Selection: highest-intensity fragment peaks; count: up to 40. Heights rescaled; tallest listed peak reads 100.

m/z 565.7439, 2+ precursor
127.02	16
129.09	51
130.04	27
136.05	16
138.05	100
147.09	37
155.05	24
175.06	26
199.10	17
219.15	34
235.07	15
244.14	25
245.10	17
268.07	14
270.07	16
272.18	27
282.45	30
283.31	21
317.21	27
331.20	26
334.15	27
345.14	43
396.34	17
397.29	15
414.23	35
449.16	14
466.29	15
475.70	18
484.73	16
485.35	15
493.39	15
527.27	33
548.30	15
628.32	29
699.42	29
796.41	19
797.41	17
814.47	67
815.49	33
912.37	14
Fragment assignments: {"147.09": "y1 +K", "345.14": "y3 +PT", "912.37": "y8", "219.15": "b2 +AM[+15.9949]", "334.15": "b3 +D", "129.09": "y1-H2O", "414.23": "y4-H3PO4", "527.27": "y5-H3PO4", "628.32": "y6-H3PO4", "699.42": "y7-H3PO4", "814.47": "y8-H3PO4", "815.49": "y8-H3PO4 M+1"}
Top hit: AM[+15.9949]DATLS[+79.9663]PTK
Assignment confidence: 99%
PTMs: oxidation on M2 and phosphorylation on S7
Formula: C43H76N11O20PS
Calculated mass: 1129.4726 Da
Explained intensity: 41%
Backbone bonds with an ion: 4 of 9

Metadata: In terms of species, the sample is from Mus musculus. Tandem mass spectra were obtained on Orbitrap Fusion Lumos. Expect fragment mass errors of up to 0.5 m/z.